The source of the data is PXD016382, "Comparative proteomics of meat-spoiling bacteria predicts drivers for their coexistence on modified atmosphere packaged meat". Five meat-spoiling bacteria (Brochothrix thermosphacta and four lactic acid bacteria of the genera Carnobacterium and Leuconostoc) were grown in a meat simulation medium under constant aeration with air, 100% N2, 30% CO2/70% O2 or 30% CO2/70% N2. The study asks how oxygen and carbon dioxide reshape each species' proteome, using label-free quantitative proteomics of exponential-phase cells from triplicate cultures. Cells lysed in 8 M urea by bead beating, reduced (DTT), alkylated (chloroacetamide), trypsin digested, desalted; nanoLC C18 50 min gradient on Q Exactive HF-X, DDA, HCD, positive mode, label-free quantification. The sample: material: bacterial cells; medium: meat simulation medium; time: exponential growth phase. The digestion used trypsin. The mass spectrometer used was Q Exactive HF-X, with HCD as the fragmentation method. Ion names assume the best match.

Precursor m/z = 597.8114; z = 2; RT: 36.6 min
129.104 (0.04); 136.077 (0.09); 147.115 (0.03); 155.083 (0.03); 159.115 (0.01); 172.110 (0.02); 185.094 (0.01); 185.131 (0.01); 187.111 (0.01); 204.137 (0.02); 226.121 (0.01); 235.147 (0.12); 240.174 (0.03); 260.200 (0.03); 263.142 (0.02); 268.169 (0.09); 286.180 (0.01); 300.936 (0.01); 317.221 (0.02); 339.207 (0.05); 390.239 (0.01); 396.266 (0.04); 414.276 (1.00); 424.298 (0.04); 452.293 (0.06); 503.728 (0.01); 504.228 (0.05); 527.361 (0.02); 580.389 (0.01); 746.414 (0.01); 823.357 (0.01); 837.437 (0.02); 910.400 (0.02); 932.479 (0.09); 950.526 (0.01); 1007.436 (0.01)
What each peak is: 147.115 is y1, 390.239 is y4, 746.414 is y7, 932.479 is y9, 263.142 is b2, 129.104 is y1-H2O, 235.147 is a2, 136.077 is Y immonium
Ranking: {"YVGENELTAAK": "fairly confident, 90%"}
PTMs: none
Chemical formula: C52H83N13O19
Precursor error: +12.9 ppm
Matched intensity: 20%
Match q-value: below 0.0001
Stretches of unproven order: Y1-V2, G3-E4, N5-L7, T8-A10